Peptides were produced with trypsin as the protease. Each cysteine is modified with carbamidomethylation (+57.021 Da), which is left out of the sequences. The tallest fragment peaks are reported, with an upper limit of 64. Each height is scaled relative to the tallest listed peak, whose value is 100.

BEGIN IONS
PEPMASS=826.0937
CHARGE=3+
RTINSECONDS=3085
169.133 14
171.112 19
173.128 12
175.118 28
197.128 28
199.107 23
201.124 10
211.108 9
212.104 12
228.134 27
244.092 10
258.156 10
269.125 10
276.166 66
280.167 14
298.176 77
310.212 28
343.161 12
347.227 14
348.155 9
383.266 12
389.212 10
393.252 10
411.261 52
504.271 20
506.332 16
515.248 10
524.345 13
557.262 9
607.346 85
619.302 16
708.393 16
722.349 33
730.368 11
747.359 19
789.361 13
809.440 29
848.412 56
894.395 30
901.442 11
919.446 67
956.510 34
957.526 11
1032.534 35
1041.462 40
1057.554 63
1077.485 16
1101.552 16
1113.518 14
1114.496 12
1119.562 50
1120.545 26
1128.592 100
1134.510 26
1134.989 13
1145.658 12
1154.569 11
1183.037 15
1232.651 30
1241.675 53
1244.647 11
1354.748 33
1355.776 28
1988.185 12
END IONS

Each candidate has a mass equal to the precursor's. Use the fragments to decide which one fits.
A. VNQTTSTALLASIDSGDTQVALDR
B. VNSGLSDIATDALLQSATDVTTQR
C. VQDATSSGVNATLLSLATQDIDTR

VQDATSSGVNATLLSLATQDIDTR, listed as C. Per candidate, the matched b and y ions number 1 for A, 1 for B and 13 for C.

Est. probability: 90%
Fragment matches: {"y1": 175.118, "b2-17": 211.108, "b2": 228.134, "y2-18": 258.156, "y2": 276.166, "b3": 343.161, "y4": 504.271, "b5": 515.248, "y5": 619.302, "y6": 747.359, "y7": 848.412, "y8-18": 901.442, "y8": 919.446, "y9": 1032.534, "y10-18": 1101.552, "b12-18": 1113.518, "b12-17": 1114.496, "y10": 1119.562, "y11": 1232.651}
Probable co-eluting peptide: TPVLLATFTTPYSIK (2+, m/z 826.47): b2 199.107, b3 298.176, y3 347.227, b4 411.261, b5 524.345, y5 607.346, y6 708.393, y7 809.440, y8 956.510, y9 1057.554, y10 1128.592, y11 1241.675